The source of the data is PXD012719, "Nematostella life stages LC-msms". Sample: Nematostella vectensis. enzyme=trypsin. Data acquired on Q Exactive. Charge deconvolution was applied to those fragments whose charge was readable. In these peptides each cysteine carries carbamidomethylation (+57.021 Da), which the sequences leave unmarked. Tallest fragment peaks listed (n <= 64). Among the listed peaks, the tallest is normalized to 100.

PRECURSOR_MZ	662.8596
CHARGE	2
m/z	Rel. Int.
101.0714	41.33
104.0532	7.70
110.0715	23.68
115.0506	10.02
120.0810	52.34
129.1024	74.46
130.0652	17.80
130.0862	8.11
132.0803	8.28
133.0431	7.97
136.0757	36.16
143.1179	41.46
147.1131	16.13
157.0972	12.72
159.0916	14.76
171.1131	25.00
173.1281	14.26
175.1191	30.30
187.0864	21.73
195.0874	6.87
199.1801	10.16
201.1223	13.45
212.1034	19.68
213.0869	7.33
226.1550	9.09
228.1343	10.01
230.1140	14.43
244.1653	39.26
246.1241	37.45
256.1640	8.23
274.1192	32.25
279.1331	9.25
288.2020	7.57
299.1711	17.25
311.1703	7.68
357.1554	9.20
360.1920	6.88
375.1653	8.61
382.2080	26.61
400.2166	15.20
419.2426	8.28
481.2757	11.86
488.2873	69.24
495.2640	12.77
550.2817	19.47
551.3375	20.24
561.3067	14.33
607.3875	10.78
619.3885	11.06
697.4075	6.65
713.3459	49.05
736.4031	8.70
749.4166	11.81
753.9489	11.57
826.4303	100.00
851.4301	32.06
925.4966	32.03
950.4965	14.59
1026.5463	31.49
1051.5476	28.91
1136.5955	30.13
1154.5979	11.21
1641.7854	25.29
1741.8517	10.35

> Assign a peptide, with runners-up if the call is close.
AVQTVLYMMIR
Reliability: secure, 99%
Alternative assignments: none

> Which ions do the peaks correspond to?
y6	826.43
y5	713.35
a2	143.12
immonium Q	101.07
immonium Y	136.08
y7	925.50
y8	1026.55
y1	175.12
y9-H2O	1136.60
b4-H2O	382.21
b2	171.11
y4	550.28
b3	299.17
b4	400.22
b5-H2O	481.28
y9	1154.60
y3	419.24
immonium M	104.05
y2	288.20

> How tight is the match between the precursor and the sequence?
The error is +0.3 ppm, given a calculated m/z of 662.8594.